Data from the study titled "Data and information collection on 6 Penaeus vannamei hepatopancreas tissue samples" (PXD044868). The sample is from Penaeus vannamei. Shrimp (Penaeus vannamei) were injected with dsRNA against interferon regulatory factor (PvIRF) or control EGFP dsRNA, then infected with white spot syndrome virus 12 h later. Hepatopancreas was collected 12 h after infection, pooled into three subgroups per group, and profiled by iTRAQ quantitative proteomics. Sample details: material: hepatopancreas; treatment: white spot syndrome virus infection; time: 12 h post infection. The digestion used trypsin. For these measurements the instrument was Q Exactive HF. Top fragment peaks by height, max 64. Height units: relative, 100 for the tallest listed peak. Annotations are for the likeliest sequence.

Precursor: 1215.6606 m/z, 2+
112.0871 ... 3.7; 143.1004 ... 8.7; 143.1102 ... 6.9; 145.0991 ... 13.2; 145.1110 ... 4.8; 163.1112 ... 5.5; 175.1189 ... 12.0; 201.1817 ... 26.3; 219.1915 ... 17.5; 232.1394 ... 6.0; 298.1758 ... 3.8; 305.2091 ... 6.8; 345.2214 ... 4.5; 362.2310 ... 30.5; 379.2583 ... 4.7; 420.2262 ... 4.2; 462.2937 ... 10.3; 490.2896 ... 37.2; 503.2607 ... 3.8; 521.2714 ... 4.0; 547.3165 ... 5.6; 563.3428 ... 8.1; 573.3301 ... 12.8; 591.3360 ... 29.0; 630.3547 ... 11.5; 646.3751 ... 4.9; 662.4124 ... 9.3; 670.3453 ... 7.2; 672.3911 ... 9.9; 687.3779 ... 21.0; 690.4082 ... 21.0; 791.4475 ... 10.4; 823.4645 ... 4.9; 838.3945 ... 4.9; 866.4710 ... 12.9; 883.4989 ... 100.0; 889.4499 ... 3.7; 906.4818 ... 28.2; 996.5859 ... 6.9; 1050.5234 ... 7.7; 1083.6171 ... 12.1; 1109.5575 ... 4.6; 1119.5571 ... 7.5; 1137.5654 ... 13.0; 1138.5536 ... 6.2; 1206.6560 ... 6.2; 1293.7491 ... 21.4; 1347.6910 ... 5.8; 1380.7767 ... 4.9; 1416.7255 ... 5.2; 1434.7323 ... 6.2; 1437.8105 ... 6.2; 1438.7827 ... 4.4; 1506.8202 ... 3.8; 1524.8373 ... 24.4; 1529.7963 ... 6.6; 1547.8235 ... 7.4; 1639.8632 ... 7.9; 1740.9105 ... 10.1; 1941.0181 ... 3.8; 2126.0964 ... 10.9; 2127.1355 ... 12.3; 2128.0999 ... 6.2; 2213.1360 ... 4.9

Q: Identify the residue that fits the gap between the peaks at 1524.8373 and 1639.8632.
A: The observed gap, 115.0259, agrees with the residue mass of aspartate (D), 115.0269.

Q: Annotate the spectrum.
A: 883.4989 y9, 490.2896 b2, 362.2310 b1, 591.3360 b3, 906.4818 b6, 1524.8373 y16, 1293.7491 y13, 687.3779 y7, 690.4082 b4, 1137.5654 b9, 866.4710 y9-NH3, 573.3301 b3-H2O, 1083.6171 y11, 175.1189 y1, 630.3547 y6, 791.4475 b5, 462.2937 a2, 1740.9105 y18, 672.3911 b4-H2O, 662.4124 a4, 563.3428 a3, 1639.8632 y17, 1050.5234 b8, 1119.5571 b9-H2O, 1547.8235 b13, 670.3453 y7-NH3, 996.5859 y10, 305.2091 tag ion, 1529.7963 b13-H2O, 1437.8105 y15, 1434.7323 b12, 1206.6560 prec-H2O++, 232.1394 y2, 1347.6910 b11, 1416.7255 b12-H2O, 1380.7767 y14, 345.2214 y3, 1506.8202 y16-H2O, 298.1758 internal SPI, 1941.0181 y20, 889.4499 b6-NH3, 112.0871 imm. R-NH3

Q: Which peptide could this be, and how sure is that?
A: (itraq8)-GQTVTDSGSPISIPVGPSTLGR
How sure: 99%

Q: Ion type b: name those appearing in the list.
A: b1, b2, b3, b4, b5, b6, b8, b9, b11, b12 and b13.

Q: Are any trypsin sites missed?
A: No site was missed.